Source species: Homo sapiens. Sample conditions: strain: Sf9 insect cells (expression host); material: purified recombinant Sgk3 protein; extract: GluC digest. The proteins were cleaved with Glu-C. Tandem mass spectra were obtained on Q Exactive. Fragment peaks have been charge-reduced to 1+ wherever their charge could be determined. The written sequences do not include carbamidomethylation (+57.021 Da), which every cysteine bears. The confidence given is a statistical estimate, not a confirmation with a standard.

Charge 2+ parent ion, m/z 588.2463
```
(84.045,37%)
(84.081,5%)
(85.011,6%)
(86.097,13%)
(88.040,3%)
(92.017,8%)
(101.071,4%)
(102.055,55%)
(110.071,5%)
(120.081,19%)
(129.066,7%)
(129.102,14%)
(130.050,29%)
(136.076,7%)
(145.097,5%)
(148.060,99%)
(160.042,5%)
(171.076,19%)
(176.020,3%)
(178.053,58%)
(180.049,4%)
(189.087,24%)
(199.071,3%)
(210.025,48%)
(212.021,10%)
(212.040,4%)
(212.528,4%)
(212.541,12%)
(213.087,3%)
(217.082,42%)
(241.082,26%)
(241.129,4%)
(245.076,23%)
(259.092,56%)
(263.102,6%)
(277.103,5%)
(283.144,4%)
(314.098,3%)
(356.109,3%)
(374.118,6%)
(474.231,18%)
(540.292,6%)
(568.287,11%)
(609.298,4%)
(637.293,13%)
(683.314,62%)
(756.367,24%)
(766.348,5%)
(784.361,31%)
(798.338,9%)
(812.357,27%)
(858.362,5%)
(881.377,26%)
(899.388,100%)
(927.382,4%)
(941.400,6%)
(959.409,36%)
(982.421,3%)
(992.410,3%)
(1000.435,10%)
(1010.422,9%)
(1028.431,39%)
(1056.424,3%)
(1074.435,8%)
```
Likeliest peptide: TDTRYFDEE (confident, 99%)
PTMs: none | Calculated monoisotopic mass: 1174.4778 Da | Precursor error: +0.2 ppm | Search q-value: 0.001 | Observed mass: 1174.478 Da | Order taken from the database: none
Peaks accounted for: immonium E-H2O (84.045), immonium D (88.040), immonium E (102.055), immonium F (120.081), y1-H2O (130.050), immonium Y (136.076), y1 (148.060), a2 (189.087), b2-H2O (199.071), b2 (217.082), internal DE (245.076), y2-H2O (259.092), internal FD (263.102), y2 (277.103), y3-H2O (374.118), b4 (474.231), internal TRYF (568.287), a5 (609.298), b5 (637.293), a6 (756.367), b6-H2O (766.348), b6 (784.361), y6 (858.362), b7-H2O (881.377), b7 (899.388), y7-H2O (941.400), y7 (959.409), a8 (1000.435), b8-H2O (1010.422), b8 (1028.431), y8-H2O (1056.424), y8 (1074.435)